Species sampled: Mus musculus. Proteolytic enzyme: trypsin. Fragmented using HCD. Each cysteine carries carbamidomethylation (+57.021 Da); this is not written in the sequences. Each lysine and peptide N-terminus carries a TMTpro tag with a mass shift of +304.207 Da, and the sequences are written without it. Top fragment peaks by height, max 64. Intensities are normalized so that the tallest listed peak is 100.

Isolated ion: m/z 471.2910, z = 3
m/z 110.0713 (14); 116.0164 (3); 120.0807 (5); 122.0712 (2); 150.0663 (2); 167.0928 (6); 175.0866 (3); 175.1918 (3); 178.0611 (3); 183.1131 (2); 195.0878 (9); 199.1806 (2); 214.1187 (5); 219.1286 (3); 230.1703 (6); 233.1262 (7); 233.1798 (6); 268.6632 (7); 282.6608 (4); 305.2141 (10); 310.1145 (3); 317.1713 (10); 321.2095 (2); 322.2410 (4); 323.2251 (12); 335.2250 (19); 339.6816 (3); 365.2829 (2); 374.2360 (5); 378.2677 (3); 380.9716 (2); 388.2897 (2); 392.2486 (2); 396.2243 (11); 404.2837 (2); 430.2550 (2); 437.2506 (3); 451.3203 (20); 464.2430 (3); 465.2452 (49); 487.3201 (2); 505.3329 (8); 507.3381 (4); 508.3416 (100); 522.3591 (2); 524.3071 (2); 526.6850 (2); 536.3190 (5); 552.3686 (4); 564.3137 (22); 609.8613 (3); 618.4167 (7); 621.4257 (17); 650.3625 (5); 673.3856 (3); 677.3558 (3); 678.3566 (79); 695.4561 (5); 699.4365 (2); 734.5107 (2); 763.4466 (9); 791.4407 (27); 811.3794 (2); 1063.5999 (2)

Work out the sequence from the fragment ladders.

From precursor m/z 471.2910 and charge 3+, the neutral mass comes to 1410.851 Da.

y ladder as read from the C-terminus, with water plus a proton (19.018) as the base:
y1 451.3203: +432.3025 = K(+304.21)
y2 508.3416: +57.0213 = G
y3 621.4257: +113.0841 = L/I
y4 734.5107: +113.0850 = L/I
What is left from the last y ion to MH+: 677.35 = unidentified residues

b ions read from the N-terminal end; the starting point is a proton (1.007):
b1 465.2452: +464.2379 = C(+57.02) with the terminal +304.21
b2 564.3137: +99.0685 = V
b3 678.3566: +114.0429 = N
b4 791.4407: +113.0841 = L/I
Step from the final b ion to the whole peptide (MH+ - H2O): 602.41 = unidentified residues

matched_peptide = CVNLIGK; calculated_mass = 1410.851 Da. The ladders do not distinguish L from I.

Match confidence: 99%
What each peak is: [(508.3416, "y(2)"), (678.3566, "b(3)"), (465.2452, "b(1)"), (791.4407, "b(4)"), (564.3137, "b(2)"), (451.3203, "y(1)"), (621.4257, "y(3)"), (305.2141, "tag ion"), (763.4466, "a(4)"), (650.3625, "a(3)"), (214.1187, "internal-VN"), (536.3190, "a(2)"), (437.2506, "a(1)"), (734.5107, "y(4)")]